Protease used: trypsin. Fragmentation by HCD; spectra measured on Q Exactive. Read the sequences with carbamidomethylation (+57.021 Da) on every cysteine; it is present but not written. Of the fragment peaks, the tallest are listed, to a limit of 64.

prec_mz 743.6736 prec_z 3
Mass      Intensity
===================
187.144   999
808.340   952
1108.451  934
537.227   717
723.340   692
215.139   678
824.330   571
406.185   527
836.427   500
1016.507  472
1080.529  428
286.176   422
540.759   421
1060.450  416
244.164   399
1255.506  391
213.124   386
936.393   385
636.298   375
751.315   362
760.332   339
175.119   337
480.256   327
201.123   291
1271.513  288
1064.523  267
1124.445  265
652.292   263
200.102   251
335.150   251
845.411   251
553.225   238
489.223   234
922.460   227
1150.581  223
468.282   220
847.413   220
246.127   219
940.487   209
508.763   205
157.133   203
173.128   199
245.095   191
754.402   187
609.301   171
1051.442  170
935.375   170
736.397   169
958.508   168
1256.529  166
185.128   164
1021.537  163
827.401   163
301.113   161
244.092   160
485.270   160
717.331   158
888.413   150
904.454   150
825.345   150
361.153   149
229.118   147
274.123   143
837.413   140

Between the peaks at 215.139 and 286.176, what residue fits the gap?
It works out to 71.037, which fits alanine (A) (residue mass 71.037).

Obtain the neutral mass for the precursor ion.
2227.999 Da; that is (m/z − 1.00728) times 3.

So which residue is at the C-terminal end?
R, that is, arginine.

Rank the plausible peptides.
TLAAQSLCIFGDQGDVM[+15.9949]ACR
Confidence: 0.99
Alternative assignments: none

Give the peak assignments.
187.144: a2+ | 215.139: b2+ | 824.330: y7+ | 406.185: y3+ | 286.176: b3+ | 1060.450: y10-CH4SO+ | 175.119: y1+ | 1271.513: y11+ | 1124.445: y10+ | 652.292: y5+ | 335.150: y2+ | 845.411: b8+ | 553.225: y4+ | 489.223: y4-CH4SO+ | 940.487: b9-H2O+ | 935.375: y8-NH3+ | 958.508: b9+ | 827.401: b8-H2O+ | 301.113: internal GDQ | 485.270: b5+ | 361.153: internal SLC

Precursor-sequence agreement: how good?
Error in ppm: -1.5 (calculated m/z 743.6747).

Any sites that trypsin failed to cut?
No missed sites.

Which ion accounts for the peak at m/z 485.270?
The m/z 485.270 peak is b5+, meaning the first 5 residues (TLAAQ), charge 1+.

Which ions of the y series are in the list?
y1, y2, y3, y4, y5, y7, y10 and y11.